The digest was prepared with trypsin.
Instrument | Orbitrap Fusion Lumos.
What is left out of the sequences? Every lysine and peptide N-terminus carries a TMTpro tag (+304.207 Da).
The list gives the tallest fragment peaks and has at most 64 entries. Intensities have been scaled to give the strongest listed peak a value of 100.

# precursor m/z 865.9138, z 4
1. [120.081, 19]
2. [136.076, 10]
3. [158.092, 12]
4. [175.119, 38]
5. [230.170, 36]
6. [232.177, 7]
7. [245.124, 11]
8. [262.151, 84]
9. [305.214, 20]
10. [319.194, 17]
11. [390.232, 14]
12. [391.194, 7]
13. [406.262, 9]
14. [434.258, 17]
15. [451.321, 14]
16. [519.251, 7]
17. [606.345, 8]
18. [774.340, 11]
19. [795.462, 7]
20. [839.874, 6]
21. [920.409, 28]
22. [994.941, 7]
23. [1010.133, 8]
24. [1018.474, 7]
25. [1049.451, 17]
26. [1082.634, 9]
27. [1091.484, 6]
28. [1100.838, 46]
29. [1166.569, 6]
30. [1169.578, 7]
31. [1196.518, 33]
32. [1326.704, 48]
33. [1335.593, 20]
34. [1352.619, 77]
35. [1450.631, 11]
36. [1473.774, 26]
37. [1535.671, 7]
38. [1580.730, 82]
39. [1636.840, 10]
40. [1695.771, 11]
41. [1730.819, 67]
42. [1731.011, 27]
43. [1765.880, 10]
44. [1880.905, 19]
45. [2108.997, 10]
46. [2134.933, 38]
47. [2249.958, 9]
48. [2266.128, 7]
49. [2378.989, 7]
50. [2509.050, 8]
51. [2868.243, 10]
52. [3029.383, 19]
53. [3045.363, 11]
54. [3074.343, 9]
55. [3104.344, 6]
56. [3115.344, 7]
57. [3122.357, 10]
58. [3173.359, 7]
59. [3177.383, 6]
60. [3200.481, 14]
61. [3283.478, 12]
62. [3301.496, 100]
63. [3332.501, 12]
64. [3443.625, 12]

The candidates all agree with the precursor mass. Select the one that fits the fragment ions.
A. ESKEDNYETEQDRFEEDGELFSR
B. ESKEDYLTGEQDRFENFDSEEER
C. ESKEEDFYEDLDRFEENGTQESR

C, namely ESKEEDFYEDLDRFEENGTQESR. For the b and y ions, the match counts are 5 for A, 5 for B and 21 for C.

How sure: confident
Annotated peaks: y2 at 262.151; y13 at 1580.730; y11 at 1352.619; prec++ at 1730.819; b6 at 1326.704; y17 at 2134.933; y1 at 175.119; y10 at 1196.518; y8 at 920.409; b7 at 1473.774; whole tag at 305.214; y11-NH3 at 1335.593; immonium F at 120.081; b10 at 1880.905; y9 at 1049.451; b1 at 434.258; y1-NH3 at 158.092; y12-NH3 at 1450.631; y14 at 1695.771; y7-NH3 at 774.340; y2-NH3 at 245.124; b8 at 1636.840; immonium Y at 136.076; b9 at 1765.880; y18 at 2249.958; b4 at 1082.634; a1 at 406.262; b5++ at 606.345; y19 at 2378.989; y3 at 391.194; y4 at 519.251; y14-NH3++ at 839.874